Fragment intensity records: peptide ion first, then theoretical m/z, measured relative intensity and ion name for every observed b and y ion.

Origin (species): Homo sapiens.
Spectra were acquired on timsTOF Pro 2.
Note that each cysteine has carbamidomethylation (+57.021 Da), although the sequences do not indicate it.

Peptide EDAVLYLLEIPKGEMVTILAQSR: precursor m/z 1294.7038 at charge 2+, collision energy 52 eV
461.247|36 y4
528.266|41 b5
574.331|15 y5
691.330|77 b6
1046.540|73 b9
1159.625|100 b10
1429.783|95 y13

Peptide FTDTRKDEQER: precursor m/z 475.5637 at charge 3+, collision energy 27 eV
249.123|3 b2
304.162|1 y2
364.150|2 b3
402.696|10 y6^2
432.220|13 y3
432.714|9 b7^2
480.746|3 y7^2
497.235|5 b8^2
531.270|100 y8^2
561.263|14 y4
561.265|12 b9^2
588.784|41 y9^2
621.299|5 b5
625.786|5 b10^2
639.308|66 y10^2
676.290|11 y5
804.385|6 y6
864.421|1 b7
1121.522|2 b9

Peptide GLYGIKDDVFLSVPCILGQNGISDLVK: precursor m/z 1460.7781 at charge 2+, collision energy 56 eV
359.265|25 y3
747.404|100 b7
845.473|69 y8
1407.752|13 b13
1513.804|13 y14

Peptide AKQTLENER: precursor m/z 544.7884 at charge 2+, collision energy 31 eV
304.162|100 y2
328.198|50 b3
418.204|35 y3
547.247|20 y4
660.331|38 y5
761.379|37 y6
889.437|70 y7

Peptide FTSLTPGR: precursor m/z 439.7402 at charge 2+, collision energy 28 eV
329.193|52 y3
430.241|47 y4
543.325|28 y5
630.357|100 y6
731.405|52 y7

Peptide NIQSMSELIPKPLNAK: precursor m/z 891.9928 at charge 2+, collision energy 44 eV
332.193|24 y3
356.193|58 b3
443.225|42 b4
445.277|45 y4
542.330|37 y5
574.265|10 b5
661.297|12 b6
670.425|14 y6
767.477|100 y7
790.340|53 b7
880.561|10 y8
903.424|33 b8
993.646|15 y9
1113.561|69 b10
1122.688|14 y10
1209.720|45 y11
1340.761|11 y12
1427.793|24 y13
1565.836|25 b14

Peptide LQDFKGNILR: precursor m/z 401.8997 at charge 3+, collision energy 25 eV
288.203|85 y2
401.287|8 y3
424.261|21 y7^2
504.245|43 b4
515.330|41 y4
545.804|39 y9^2
572.352|100 y5
700.446|27 y6
847.515|57 y7

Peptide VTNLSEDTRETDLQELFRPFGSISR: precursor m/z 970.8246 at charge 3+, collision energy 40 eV
590.335|72 y10^2
644.325|100 b6
763.410|51 y7
775.428|15 y13^2
947.987|39 y16^2
1123.058|34 b19^2
1198.596|55 y20^2
1474.702|33 b13